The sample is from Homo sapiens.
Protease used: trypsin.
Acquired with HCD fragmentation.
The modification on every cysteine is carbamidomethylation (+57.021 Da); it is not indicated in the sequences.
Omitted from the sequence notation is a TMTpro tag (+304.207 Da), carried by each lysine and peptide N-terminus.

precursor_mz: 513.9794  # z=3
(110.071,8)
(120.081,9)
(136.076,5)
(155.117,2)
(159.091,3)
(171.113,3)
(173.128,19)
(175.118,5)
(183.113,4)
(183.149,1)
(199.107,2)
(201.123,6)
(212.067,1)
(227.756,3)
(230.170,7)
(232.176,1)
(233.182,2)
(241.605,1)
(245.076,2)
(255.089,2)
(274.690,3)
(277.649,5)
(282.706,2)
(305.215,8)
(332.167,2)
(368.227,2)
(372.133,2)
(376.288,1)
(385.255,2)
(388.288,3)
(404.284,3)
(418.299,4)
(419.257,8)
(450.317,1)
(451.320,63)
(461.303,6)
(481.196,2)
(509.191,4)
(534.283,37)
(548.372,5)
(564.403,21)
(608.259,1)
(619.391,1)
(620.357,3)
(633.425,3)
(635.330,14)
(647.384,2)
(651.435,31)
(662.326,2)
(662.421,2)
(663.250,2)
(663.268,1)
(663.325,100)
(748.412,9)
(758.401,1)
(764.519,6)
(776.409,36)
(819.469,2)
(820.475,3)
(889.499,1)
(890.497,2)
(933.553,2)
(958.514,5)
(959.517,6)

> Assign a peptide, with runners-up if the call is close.
- NDEILSLK, almost certain

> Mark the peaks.
173.128 LS-28 internal, 183.113 LS-18 internal, 201.123 LS internal, 245.076 DE internal, 282.706 y2^2+, 305.215 intact tag, 419.257 b1, 451.320 y1, 534.283 b2, 564.403 y2, 633.425 y3-18, 635.330 a3, 651.435 y3, 663.325 b3, 748.412 a4, 758.401 b4-18, 764.519 y4, 776.409 b4, 889.499 b5, 958.514 b6-18

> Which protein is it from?
Hyaluronan mediated motility receptor (HMMR, O75330), residues 265 to 272.

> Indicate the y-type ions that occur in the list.
y1, y2, y3 and y4.

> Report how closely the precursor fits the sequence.
That is an error of -0.1 ppm, since the calculated m/z is 513.9794.